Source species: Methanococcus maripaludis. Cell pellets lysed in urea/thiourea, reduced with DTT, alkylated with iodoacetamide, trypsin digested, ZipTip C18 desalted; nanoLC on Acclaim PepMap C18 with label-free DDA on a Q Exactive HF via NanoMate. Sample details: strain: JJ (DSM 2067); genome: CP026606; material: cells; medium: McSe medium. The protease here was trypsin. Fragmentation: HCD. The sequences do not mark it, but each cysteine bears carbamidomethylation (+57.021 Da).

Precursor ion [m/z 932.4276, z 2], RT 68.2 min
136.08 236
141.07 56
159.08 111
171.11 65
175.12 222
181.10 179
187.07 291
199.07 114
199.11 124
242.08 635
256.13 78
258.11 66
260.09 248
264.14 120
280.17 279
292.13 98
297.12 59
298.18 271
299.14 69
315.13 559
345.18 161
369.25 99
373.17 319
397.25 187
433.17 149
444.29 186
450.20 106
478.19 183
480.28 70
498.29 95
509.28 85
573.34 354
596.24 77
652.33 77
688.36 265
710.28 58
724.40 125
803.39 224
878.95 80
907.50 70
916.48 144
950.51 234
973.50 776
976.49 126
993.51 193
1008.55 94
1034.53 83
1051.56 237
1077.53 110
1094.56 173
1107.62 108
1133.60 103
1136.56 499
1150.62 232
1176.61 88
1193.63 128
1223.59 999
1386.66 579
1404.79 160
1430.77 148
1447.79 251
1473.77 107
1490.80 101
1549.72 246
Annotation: y1 (175.12) | y4 (444.29) | y5 (573.34) | y6 (688.36) | y7 (803.39) | y8 (916.48) | y9 (973.50) | y10 (1136.56) | y11 (1223.59) | y12 (1386.66) | y13 (1549.72) | b2 (187.07) | b3 (315.13) | b4 (478.19) | b3-18 (297.12) | b6-18 (710.28) | a2 (159.08) | a4 (450.20) | int(GL) (171.11) | int(EQ) (258.11) | int(QY-28) (264.14) | int(QY) (292.13) | imm Y (136.08)
Putative peptide: GEQYYSYGLDDEGLVR
How sure: 99%
Not ruled out: nothing close
Theoretical neutral mass: 1862.8323 Da; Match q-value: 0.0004